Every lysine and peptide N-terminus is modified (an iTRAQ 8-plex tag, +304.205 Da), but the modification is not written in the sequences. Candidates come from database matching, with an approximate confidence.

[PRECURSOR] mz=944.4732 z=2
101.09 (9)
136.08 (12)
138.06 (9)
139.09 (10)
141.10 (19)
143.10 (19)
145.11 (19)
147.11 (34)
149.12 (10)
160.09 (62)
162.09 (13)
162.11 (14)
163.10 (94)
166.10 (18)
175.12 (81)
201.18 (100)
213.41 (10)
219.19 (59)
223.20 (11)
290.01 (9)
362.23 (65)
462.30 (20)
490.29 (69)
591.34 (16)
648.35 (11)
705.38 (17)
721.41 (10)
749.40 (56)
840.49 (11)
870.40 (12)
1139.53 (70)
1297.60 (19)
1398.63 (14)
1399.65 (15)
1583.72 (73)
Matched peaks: 136.08 (imm(Y)), 175.12 (y1), 362.23 (b1), 462.30 (a2), 490.29 (b2), 591.34 (b3), 648.35 (b4), 721.41 (a5), 749.40 (b5), 870.40 (y7), 1139.53 (y10), 1297.60 (y12), 1398.63 (y13)
Candidates:
1) GQTGTPTATYNSTER (prob. 99%)
Modified residues: only the fixed ones
Formula: C71[13C]7H126N23[15N]O30
Theoretical neutral mass: 1886.9277 Da
Cleavages seen: 7 of 14
Protein's organism: Acanthochromis polyacanthus
Neutral mass: 1886.932 Da
Stretches of unproven order: P6-A8, T9-E14

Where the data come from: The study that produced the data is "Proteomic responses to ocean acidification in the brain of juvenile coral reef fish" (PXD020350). Sample source (organism): Acanthochromis polyacanthus. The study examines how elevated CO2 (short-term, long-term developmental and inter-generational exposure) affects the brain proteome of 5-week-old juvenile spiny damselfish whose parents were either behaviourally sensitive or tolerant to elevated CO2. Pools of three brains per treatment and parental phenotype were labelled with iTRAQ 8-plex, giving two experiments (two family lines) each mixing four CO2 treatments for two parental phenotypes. The sample: material: whole brain; time: juvenile, 5 weeks old; extract: protein, tryptic peptides, SCX fractionated; mixed channels: control and elevated CO2 (short-term, long-term, inter-generational) for sensitive and tolerant parental phenotypes. Proteins were subjected to digestion with trypsin. Mass spectrometer used: Q Exactive HF.